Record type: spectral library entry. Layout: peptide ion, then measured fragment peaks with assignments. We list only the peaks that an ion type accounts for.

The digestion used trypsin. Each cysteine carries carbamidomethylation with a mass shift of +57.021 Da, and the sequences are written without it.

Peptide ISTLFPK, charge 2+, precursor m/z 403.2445
(70.07, 3%) immonium P
(74.06, 1%) immonium T
(84.08, 4%) immonium K-NH3
(86.10, 100%) immonium L/I
(120.08, 4%) immonium F
(129.10, 5%) y(1)-H2O
(130.09, 2%) y(1)-NH3
(147.11, 4%) y(1)
(173.13, 7%) a(2)
(201.12, 3%) b(2)
(226.16, 4%) y(2)-H2O
(244.17, 30%) y(2)
(284.16, 5%) b(3)-H2O
(302.17, 3%) b(3)
(391.23, 5%) y(3)
(605.37, 2%) y(5)
(692.40, 5%) y(6)
Probability: 0.99

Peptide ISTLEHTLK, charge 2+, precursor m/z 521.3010
(74.06, 7%) immonium T
(84.04, 3%) immonium E-H2O
(84.08, 7%) immonium K-NH3
(86.10, 100%) immonium L/I
(102.06, 1%) immonium E
(110.07, 4%) immonium H
(129.10, 6%) y(1)-H2O
(130.09, 5%) y(1)-NH3
(147.11, 8%) y(1)
(161.09, 1%) int ST-CO
(173.13, 12%) a(2)
(183.11, 1%) b(2)-H2O
(187.14, 5%) int TL-CO
(189.09, 2%) int ST
(201.12, 8%) b(2)
(215.14, 1%) int TL
(267.11, 2%) int EH
(284.16, 4%) b(3)-H2O
(480.29, 1%) y(4)-H2O
(481.24, 3%) int TLEH
(498.30, 4%) y(4)
(627.35, 6%) y(5)
(740.43, 5%) y(6)
(841.48, 8%) y(7)
(910.49, 2%) y(8)-H2O
(928.51, 12%) y(8)
Probability: 0.99

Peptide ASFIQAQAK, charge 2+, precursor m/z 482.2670
(84.04, 5%) immonium Q-NH3
(84.08, 12%) immonium K-NH3
(86.10, 34%) immonium L/I
(101.07, 7%) immonium Q
(120.08, 100%) immonium F
(129.10, 23%) y(1)-H2O
(130.09, 6%) y(1)-NH3
(131.08, 17%) a(2)
(147.11, 10%) y(1)
(159.08, 12%) b(2)
(200.10, 6%) int QA
(207.11, 15%) int SF-CO
(218.15, 9%) y(2)
(233.16, 25%) int FI-CO
(235.11, 6%) int SF
(242.15, 4%) int IQ
(261.16, 4%) int FI
(288.13, 22%) b(3)-H2O
(306.14, 3%) b(3)
(328.16, 4%) int QAQ
(328.20, 3%) y(3)-H2O
(329.18, 4%) y(3)-NH3
(346.21, 6%) y(3)
(417.25, 19%) y(4)
(528.28, 18%) y(5)-NH3
(545.30, 28%) y(5)
(658.39, 23%) y(6)
(805.45, 6%) y(7)
Probability: 0.99